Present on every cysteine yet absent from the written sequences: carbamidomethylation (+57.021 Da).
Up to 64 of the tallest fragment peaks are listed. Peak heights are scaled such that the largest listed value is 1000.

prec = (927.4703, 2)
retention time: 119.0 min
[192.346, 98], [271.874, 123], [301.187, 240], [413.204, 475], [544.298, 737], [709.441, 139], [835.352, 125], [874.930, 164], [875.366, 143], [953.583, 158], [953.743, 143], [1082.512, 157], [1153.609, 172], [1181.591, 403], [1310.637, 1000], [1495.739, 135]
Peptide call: KRENYDYIVEPSLDI
Est. probability: 0.60
Other possibilities: something unlisted (0.40)
Observed mass: 1852.926 Da
Interpreted peaks: y5 544.30; b8 1082.51; b9 1181.59; b10 1310.64; internal-VEPS 413.20

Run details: organism=Aquifex aeolicus. Sample conditions: strain: VF5; material: cells; medium: SME mineral medium with H2/CO2 and thiosulfate; time: late exponential phase; extract: soluble fraction. Proteolysis: trypsin. Fragmentation: HCD; instrument: Q Exactive.